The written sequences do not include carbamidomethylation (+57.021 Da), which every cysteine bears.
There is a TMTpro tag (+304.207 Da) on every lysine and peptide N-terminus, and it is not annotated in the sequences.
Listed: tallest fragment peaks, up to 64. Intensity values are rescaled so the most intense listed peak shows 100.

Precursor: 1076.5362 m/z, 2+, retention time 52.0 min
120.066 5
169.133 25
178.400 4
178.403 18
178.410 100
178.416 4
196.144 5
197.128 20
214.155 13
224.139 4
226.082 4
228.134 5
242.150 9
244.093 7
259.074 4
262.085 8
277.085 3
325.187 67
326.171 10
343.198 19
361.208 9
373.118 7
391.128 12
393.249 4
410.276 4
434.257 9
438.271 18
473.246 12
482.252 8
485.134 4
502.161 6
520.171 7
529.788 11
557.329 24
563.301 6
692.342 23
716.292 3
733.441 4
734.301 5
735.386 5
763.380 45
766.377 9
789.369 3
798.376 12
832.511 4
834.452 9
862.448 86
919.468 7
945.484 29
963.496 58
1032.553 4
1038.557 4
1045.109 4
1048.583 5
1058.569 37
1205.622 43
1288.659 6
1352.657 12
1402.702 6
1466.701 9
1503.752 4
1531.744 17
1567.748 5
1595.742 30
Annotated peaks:
- b5, 862.448
- int(PVQ), 325.187
- b6, 963.496
- b4, 763.380
- b8, 1205.622
- b7-H2O, 1058.569
- b11, 1595.742
- b6-H2O, 945.484
- int(PV-CO), 169.133
- y5, 557.329
- b3, 692.342
- int(PV), 197.128
- y3-H2O, 343.198
- int(PVQL), 438.271
- b11-CH4SO, 1531.744
- int(QL-CO), 214.155
- b9, 1352.657
- int(EM(ox)N), 391.128
- int(EPV), 326.171
- b1, 434.257
- b10, 1466.701
- y3, 361.208
- a5, 834.452
- int(QL), 242.150
- int(M(ox)N), 262.085
- int(EM(ox)N-H2O), 373.118
- int(NE), 244.093
- int(EM(ox)NE), 520.171
- b9-CH4SO, 1288.659
- b2, 563.301
- b10-CH4SO, 1402.702
- y1, 120.066
- a11, 1567.748
- a4, 735.386
- int(VQ), 228.134
- int(EM(ox)-H2O), 259.074
- int(NE-H2O), 226.082
- int(EM(ox)), 277.085
Top hit: EEEAVTIEM(ox)NEPVQLT
Match confidence: 99%
Mods: oxidation on M9
Calculated mass: 2151.0578 Da
Mass error: +0.0 ppm
Matched intensity: 74%
Backbone bonds with an ion: 12 of 15
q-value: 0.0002
Taxon: Homo sapiens
Neutral mass: 2151.058 Da
Peptide ends: one end was not made by the enzyme
Order taken from the database: I7-E8, P12-V13, Q14-L15

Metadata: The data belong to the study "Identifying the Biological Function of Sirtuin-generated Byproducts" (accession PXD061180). The sample material stems from Homo sapiens. Sample conditions: strain: HCT116; material: cell lysate; extract: soluble fraction after 48-58 °C heat gradient; multiplexed treatments: water control, O-acetyl-ADP-ribose, ADP-ribose, nicotinamide, NAD, AMP (1 mM each). Digestion enzyme: trypsin. Peptides were fragmented with HCD and the spectra were recorded on Orbitrap Fusion Lumos.